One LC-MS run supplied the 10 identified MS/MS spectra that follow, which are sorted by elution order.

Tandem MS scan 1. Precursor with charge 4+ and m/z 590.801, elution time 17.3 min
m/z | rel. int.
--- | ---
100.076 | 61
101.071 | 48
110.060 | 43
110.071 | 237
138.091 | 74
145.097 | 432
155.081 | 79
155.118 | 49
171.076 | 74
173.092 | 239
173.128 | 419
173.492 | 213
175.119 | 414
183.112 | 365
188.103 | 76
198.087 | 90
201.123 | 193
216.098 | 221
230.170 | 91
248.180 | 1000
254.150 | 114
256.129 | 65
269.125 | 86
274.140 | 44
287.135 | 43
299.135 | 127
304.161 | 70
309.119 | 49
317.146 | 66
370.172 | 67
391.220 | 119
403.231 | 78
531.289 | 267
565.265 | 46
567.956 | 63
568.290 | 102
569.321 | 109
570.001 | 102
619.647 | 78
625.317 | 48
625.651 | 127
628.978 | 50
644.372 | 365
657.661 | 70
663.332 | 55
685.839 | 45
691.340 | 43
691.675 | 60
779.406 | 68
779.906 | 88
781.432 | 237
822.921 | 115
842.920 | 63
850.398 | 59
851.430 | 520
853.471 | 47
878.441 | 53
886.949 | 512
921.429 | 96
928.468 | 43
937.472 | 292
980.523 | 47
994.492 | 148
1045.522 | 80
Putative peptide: [+229.1629]-VTATNTAGSTSC[+57.0215]QAHLQVER
Match confidence: 90%
Competing matches: none
Peak assignments:
mz,ion
175.12,y1
644.37,y5
531.29,y4
110.07,immonium H
781.43,y6
216.10,internal AGS
299.14,internal TNT-H2O
391.22,y6²⁺
921.43,y17-H2O²⁺
230.17,tag ion
198.09,internal AGS-H2O
403.23,y3
304.16,y2
317.15,internal TNT
256.13,internal TAT-H2O
850.40,b15-NH3²⁺
101.07,immonium Q
980.52,y8
274.14,internal TAT
287.14,y2-NH3

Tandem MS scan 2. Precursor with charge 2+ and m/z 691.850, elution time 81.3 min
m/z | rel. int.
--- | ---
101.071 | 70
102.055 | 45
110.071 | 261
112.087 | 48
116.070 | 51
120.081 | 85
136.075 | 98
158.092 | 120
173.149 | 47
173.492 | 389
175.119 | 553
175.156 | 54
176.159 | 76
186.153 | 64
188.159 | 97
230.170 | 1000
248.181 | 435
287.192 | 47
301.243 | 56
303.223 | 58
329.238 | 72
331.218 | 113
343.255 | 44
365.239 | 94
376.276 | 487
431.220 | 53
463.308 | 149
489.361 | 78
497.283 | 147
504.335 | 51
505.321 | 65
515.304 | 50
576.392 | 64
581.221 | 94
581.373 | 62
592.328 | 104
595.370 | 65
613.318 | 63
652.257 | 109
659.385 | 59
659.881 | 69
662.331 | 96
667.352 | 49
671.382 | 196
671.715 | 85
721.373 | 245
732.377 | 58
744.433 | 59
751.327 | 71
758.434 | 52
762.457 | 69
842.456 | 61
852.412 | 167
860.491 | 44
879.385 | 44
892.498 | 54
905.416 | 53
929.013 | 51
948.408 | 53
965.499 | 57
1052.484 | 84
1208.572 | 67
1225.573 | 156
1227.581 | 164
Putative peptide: [+229.1629]-TFNEMLQDR
Match confidence: 99%
Competing matches: none
Peak assignments:
mz,ion
230.17,tag ion
175.12,y1
721.37,b4
852.41,b5
158.09,y1-NH3
331.22,b1
592.33,b3
662.33,y5
120.08,immonium F
1052.48,y8
101.07,immonium Q
1208.57,b8
303.22,a1
965.50,b6
905.42,y7
112.09,immonium R-NH3
102.06,immonium E

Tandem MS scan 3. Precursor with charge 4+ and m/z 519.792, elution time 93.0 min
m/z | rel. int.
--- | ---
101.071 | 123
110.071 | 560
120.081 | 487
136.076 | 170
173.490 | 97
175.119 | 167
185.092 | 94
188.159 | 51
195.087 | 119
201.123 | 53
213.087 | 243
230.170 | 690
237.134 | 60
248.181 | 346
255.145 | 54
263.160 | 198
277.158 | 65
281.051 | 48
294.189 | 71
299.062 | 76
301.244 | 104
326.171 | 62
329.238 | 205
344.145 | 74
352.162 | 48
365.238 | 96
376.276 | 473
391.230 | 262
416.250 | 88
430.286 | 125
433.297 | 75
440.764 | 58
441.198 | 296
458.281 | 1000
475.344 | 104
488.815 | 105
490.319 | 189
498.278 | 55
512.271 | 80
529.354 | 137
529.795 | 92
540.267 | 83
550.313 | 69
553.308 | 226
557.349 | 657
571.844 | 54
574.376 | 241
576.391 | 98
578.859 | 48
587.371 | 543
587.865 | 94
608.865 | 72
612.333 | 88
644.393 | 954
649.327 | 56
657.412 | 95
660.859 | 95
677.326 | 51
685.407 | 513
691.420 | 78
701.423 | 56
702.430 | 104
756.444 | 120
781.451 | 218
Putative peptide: [+229.1629]-VEVQAPDIDVHGPGGK[+229.1629]
Match confidence: 99%
Competing matches: none
Peak assignments:
mz,ion
458.28,b2
644.39,y5
230.17,tag ion
557.35,b3
110.07,immonium H
587.37,y4
685.41,b4
376.28,y1
441.20,internal PDID
391.23,y6²⁺
213.09,internal PD
781.45,y6
329.24,b1
490.32,y3
529.35,a3
430.29,a2
101.07,immonium Q
756.44,b5
195.09,internal HG
301.24,a1
660.86,y11²⁺
657.41,a4
185.09,internal PD-CO
612.33,y10²⁺
540.27,internal PDIDV
433.30,y2
344.15,internal DID
294.19,y4²⁺
326.17,internal PDI
237.13,internal VH
440.76,y7²⁺
498.28,y8²⁺
677.33,internal PDIDVH
352.16,internal DVH

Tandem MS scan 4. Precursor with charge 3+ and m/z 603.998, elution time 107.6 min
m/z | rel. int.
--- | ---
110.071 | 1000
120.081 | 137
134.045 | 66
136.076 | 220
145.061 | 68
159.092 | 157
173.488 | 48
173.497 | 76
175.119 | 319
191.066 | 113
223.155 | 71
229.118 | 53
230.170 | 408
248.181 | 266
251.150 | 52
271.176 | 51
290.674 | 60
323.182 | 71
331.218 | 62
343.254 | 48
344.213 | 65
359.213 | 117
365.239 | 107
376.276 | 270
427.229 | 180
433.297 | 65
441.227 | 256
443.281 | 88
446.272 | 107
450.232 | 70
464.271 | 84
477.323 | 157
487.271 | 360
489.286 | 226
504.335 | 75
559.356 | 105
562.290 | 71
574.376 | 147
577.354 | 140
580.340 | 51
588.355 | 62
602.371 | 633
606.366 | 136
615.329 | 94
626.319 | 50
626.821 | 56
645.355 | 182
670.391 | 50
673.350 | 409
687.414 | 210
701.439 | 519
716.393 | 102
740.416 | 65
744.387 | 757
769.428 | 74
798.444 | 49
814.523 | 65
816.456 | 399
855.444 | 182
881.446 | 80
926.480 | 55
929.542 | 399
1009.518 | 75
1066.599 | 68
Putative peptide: [+229.1629]-EQWAHLEQLSAIR
Match confidence: 99%
Competing matches: none
Peak assignments:
mz,ion
110.07,immonium H
744.39,b4
673.35,b3
230.17,tag ion
816.46,y7
929.54,y8
487.27,b2
175.12,y1
441.23,b5²⁺
687.41,y6
645.36,a3
159.09,immonium W
359.21,b1
446.27,y4
559.36,y5
716.39,a4
881.45,b5
562.29,b7²⁺
223.16,internal HL-CO
1066.60,y9
344.21,y6²⁺
331.22,a1
626.82,b8²⁺ M+1
251.15,internal HL
271.18,y2-NH3
670.39,y6-NH3
626.32,b8²⁺
798.44,y7-H2O

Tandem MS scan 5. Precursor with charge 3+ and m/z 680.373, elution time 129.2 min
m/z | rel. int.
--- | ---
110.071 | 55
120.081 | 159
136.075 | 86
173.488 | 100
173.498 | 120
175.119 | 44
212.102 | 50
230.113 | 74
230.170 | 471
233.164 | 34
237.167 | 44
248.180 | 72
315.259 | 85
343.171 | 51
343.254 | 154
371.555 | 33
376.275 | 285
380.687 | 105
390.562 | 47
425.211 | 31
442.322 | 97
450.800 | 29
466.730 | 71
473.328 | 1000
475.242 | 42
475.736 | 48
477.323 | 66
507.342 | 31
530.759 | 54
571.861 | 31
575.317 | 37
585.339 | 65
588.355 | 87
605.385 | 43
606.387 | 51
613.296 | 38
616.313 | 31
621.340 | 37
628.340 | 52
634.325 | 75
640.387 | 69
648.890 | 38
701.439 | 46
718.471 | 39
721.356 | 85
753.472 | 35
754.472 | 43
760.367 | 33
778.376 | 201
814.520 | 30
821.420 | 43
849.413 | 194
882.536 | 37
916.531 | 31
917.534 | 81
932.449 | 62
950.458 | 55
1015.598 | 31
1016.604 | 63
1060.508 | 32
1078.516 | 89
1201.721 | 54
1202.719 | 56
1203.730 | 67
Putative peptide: [+229.1629]-SESTSGATQFLLDPK[+229.1629]
Match confidence: 99%
Competing matches: none
Peak assignments:
mz,ion
473.33,y2
230.17,tag ion
376.28,y1
778.38,b6
849.41,b7
120.08,immonium F
1078.52,b9
588.36,y3
721.36,b5
634.33,b4
230.11,internal TQ
932.45,b8-H2O
950.46,b8
212.10,internal TQ-H2O
701.44,y4
237.17,y2²⁺
821.42,a7
760.37,b6-H2O
1060.51,b9-H2O
616.31,b4-H2O
814.52,y5
Likely interfering peptide: [+229.1629]-IVYLYTK[+229.1629] (2+), giving b2 442.32, y2 477.32, b3 605.39, y3 640.39, b4 718.47, y4 753.47, y5 916.53, y6 1015.60

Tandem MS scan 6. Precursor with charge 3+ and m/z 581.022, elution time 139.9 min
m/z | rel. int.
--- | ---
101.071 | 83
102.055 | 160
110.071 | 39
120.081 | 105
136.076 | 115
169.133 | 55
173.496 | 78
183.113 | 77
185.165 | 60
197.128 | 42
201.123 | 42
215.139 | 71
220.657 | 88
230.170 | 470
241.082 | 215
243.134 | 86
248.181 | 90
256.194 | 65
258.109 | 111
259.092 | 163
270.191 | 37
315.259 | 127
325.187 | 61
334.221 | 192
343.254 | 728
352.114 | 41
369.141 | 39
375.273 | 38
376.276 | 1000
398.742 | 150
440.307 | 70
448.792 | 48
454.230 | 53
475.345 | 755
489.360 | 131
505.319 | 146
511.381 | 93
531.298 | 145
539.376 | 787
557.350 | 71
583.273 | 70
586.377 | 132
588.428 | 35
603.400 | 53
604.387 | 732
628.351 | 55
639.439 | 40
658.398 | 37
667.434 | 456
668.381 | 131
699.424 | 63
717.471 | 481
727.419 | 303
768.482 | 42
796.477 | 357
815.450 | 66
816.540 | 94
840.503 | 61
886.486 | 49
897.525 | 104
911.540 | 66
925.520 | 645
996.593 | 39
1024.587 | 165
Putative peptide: [+229.1629]-IPVQEEVIEVK[+229.1629]
Match confidence: 99%
Competing matches: none
Protein's organism: Sus scrofa
Peak assignments:
mz,ion
376.28,y1
539.38,b3
475.35,y2
604.39,y3
343.25,b1
925.52,b6
717.47,y4
230.17,tag ion
667.43,b4
796.48,b5
241.08,internal EE-H2O
1024.59,b7
259.09,internal EE
102.06,immonium E
586.38,y3-H2O
315.26,a1
258.11,internal QE
897.53,a6
816.54,y5
511.38,a3
243.13,internal IE
101.07,immonium Q
215.14,internal IE-CO
440.31,b2
583.27,internal PVQEE
325.19,internal PVQ
169.13,internal PV-CO
454.23,internal PVQE
768.48,a5
197.13,internal PV
639.44,a4
996.59,a7

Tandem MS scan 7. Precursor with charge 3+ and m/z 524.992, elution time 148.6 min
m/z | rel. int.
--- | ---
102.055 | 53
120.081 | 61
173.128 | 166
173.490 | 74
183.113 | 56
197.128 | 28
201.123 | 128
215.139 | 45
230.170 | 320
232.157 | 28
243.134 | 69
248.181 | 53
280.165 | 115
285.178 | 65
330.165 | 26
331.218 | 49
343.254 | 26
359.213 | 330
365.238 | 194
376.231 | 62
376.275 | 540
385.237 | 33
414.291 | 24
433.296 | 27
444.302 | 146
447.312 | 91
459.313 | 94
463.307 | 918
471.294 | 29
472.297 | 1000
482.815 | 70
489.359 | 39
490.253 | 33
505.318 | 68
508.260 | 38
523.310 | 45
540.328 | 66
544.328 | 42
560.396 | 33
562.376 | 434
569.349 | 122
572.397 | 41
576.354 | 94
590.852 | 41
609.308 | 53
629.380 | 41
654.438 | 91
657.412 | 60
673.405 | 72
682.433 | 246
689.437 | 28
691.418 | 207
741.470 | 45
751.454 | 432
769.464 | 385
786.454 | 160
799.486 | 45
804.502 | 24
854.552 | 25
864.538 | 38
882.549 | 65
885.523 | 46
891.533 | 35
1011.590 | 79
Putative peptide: [+229.1629]-EIPISLEVSK[+229.1629]
Match confidence: 99%
Competing matches: none
Peak assignments:
mz,ion
472.30,b2
463.31,y2
376.28,y1
562.38,y3
751.45,b5-H2O
769.46,b5
359.21,b1
230.17,tag ion
682.43,b4
691.42,y4
173.13,internal IS-CO
444.30,a2
201.12,internal IS
569.35,b3
654.44,a4
1011.59,b7
673.41,y4-H2O
243.13,internal LE
882.55,b6
183.11,internal IS-H2O
102.06,immonium E
331.22,a1
741.47,a5
215.14,internal LE-CO
864.54,b6-H2O
891.53,y6
232.16,y2²⁺
330.17,internal SLE
854.55,a6
804.50,y5

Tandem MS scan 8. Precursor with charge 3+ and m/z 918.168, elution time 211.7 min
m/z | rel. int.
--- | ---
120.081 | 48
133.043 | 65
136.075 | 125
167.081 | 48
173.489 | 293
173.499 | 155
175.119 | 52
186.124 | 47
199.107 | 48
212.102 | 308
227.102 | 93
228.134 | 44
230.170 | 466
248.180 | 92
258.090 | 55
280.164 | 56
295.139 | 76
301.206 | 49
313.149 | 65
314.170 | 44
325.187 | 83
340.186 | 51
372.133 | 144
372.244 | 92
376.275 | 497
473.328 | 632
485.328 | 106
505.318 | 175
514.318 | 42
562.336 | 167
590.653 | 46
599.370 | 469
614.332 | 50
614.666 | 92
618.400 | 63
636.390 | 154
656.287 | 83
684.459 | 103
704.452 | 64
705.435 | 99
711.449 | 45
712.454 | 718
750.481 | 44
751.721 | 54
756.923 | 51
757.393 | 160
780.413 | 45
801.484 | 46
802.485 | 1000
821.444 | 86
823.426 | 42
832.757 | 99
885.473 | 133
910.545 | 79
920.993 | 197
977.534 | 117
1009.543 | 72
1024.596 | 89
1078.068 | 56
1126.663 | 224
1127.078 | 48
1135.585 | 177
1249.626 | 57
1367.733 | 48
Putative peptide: [+229.1629]-AALNLPTNVEDVC[+57.0215]PNIPSLEK[+229.1629]
Match confidence: 99%
Competing matches: none
Peak assignments:
mz,ion
802.49,y5
712.45,b5
376.28,y1
599.37,b4
230.17,tag ion
212.10,internal PN
1126.66,y8
505.32,y2
372.13,internal C[+57.0215]PN
485.33,b3
684.46,a5
705.44,y4
372.24,b2
1024.60,b8
656.29,internal PTNVED
325.19,internal NLP
910.55,b7
295.14,internal PTN-H2O
313.15,internal PTN
133.04,immonium C(cam)
618.40,y3
258.09,internal C[+57.0215]P
301.21,b1
199.11,internal PT
1367.73,b11
228.13,internal LN

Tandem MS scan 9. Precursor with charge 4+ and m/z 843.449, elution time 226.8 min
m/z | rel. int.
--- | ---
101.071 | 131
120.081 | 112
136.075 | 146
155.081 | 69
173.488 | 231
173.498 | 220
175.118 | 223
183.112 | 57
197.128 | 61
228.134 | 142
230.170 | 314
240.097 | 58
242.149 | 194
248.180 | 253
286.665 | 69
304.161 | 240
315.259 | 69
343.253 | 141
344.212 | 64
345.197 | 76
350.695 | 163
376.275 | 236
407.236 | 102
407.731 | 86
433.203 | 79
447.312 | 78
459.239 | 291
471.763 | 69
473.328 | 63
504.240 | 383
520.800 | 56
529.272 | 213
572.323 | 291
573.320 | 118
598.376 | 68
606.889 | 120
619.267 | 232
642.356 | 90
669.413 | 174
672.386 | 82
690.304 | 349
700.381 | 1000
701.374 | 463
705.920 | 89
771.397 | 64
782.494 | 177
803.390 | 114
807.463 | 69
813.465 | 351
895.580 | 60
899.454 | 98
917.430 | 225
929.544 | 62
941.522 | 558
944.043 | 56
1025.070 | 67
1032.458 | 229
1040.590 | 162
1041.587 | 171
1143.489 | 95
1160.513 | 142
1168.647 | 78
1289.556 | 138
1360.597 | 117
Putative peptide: [+229.1629]-LPASALLGEENK[+229.1629]GFYYLM[+15.9949]QELPQER
Match confidence: 99%
Competing matches: none
Peak assignments:
mz,ion
230.17,tag ion
304.16,y2
175.12,y1
529.27,y4
782.49,b6
669.41,b5
136.08,immonium Y
343.25,b1
101.07,immonium Q
120.08,immonium F
899.45,y7
642.36,y5
315.26,a1
598.38,b4
1025.07,b15²⁺
771.40,y6
895.58,b7
Likely interfering peptide: [+229.1629]-NDLQLQVQAEQDNLADAEER (3+), giving y3 433.20, b2 459.24, y4 504.24, b3 572.32, y5 619.27, y6 690.30, b4 700.38, y7 803.39, b5 813.47, y8 917.43, b6 941.52, y9 1032.46, b7 1040.59, y10 1160.51, b8 1168.65, y11 1289.56, y12 1360.60

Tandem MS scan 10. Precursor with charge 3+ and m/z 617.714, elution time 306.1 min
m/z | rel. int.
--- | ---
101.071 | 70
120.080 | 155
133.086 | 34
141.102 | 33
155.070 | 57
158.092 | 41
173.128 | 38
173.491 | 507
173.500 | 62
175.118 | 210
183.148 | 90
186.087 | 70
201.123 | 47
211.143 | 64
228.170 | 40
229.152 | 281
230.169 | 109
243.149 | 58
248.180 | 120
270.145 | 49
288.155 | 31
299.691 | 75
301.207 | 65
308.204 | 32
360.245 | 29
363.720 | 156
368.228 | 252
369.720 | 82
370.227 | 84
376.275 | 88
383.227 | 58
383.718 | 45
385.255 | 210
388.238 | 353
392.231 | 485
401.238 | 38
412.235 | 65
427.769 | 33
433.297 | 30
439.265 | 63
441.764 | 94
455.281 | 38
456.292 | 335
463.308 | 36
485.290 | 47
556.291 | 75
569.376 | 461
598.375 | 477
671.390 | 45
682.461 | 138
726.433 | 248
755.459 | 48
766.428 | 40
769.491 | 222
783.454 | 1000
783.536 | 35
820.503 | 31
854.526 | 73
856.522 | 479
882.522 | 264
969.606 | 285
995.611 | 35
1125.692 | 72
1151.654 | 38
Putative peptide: [+229.1629]-ASPLQGVLSSLLAPLR
Match confidence: 99%
Competing matches: none
Peak assignments:
mz,ion
783.45,b6
856.52,y8
598.38,b4
569.38,y5
388.24,b2
456.29,y4
969.61,y9
882.52,b7
368.23,y3-NH3
726.43,b5
769.49,y7
385.26,y3
175.12,y1
682.46,y6
230.17,tag ion
183.15,internal PL-CO
370.23,b2-H2O
854.53,a7
1125.69,y11
186.09,internal QG
101.07,immonium Q
301.21,b1
211.14,internal PL
439.27,y4-NH3
270.15,internal LSS-H2O
755.46,a6
201.12,internal LS
485.29,b3
158.09,y1-NH3
766.43,b6-NH3
173.13,internal LS-CO
401.24,internal LSSL
1151.65,b10-H2O
995.61,b8
288.16,internal LSS
360.25,a2

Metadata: Sample species: Sus scrofa domesticus. Experimental condition: strain: Large White; material: myocardial tissue. enzyme=trypsin. How were the spectra acquired? On Orbitrap Fusion, using HCD.